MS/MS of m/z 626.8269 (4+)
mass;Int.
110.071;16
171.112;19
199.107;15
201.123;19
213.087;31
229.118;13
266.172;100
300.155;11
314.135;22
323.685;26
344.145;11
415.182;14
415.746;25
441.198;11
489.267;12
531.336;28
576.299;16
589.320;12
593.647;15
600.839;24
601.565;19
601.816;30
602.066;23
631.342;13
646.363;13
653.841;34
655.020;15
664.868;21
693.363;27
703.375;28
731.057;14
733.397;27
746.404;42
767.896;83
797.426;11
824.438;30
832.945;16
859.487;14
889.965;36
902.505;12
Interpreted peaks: [(531.336, "y4"), (266.172, "y4^2"), (646.363, "y5 +N[+0.9840]"), (323.685, "y5^2"), (415.746, "y7^2 +AL"), (600.839, "y11^2"), (664.868, "y12^2 +Q"), (733.397, "y13^2 +H"), (489.267, "y13^3"), (797.426, "y14^2 +Q"), (832.945, "y15^2 +A"), (889.965, "y16^2 +N"), (593.647, "y16^3"), (631.342, "y17^3 +I"), (655.020, "y18^3 +A"), (693.363, "y19^3 +D"), (731.057, "y20^3 +L"), (601.565, "y22^4 +PD"), (199.107, "b2 +TP"), (314.135, "b3 +D"), (824.438, "y15-NH3^2"), (171.112, "a2"), (201.123, "int(DL-CO)"), (213.087, "int(PD)"), (229.118, "int(DL)"), (300.155, "int(LDA)"), (344.145, "int(DLD)"), (415.182, "int(DLDA)"), (441.198, "int(PDLD)"), (110.071, "H immonium"), (601.816, "y22^4 isotope"), (602.066, "y22^4 2nd isotope")]
Peptide call: TPDLDAINAQHQAALDALN[+0.9840]SRLR (99%)
Modified residues: deamidation on N19 | Formula: C105H174N34O37 | Calculated mass: 2503.2779 Da | Precursor error: +0.2 ppm | Backbone bonds with an ion: 15 of 22 | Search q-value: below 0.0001 | Observed mass: 2503.278 Da | Residues the ladder does not order: A13-D16, A17-L18, S20-R23

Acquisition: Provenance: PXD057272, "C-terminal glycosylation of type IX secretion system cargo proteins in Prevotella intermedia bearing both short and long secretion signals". Organism(s): Prevotella intermedia ATCC 25611 = DSM 20706. The sample: strain: ATCC 25611; medium: brain-heart infusion and tryptic soy broth with hemin, vitamin K and cysteine; time: 24 h growth. Protease for the digest: trypsin. Analysis was carried out on Orbitrap Fusion Lumos.